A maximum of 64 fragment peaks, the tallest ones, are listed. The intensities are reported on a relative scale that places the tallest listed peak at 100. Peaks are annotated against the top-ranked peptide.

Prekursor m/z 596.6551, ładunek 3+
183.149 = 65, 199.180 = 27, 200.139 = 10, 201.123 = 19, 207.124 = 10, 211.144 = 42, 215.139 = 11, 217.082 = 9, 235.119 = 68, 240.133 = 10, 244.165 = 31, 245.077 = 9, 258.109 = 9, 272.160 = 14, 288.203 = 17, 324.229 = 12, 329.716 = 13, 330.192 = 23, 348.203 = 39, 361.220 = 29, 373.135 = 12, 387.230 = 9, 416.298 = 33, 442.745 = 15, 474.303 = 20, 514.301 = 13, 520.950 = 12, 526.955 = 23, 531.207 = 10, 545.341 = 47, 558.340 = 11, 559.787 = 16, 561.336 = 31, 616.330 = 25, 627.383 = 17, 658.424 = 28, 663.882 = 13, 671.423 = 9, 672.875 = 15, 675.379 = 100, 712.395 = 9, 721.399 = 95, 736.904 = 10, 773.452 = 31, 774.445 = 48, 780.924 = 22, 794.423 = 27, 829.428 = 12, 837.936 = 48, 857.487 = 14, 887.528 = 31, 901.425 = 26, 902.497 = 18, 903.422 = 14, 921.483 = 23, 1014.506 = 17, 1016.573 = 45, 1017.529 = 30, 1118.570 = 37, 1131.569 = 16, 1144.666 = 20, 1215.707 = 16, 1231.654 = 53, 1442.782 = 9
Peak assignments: 675.379 y6, 837.936 y15^2, 774.445 y7, 1016.573 y9, 561.336 y5, 887.528 y8, 361.220 y3, 794.423 y14^2, 901.425 b8, 474.303 y4, 1144.666 y10, 201.123 b2, 1014.506 b9, 1215.707 y11, 373.135 internal DEQ, 829.428 y15-NH3^2, 736.904 y13^2
Candidate: LSDEQAKELVNSLSVR (very high, 99%)
Modifications: none | Elemental formula: C75H130N22O28 | Share of listed intensity explained: 32% | Bonds covered: 12 of 15 | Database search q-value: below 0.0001 | Measured neutral mass: 1786.943 Da | Order not fixed by the main ion series: E4-Q5, S14-R16

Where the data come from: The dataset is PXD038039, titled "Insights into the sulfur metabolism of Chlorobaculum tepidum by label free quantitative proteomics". The sample was prepared from Chlorobaculum tepidum TLS. Sample conditions: material: whole cell lysate; time: 40 hours post incubation. The protease used was trypsin. The method of fragmentation was HCD.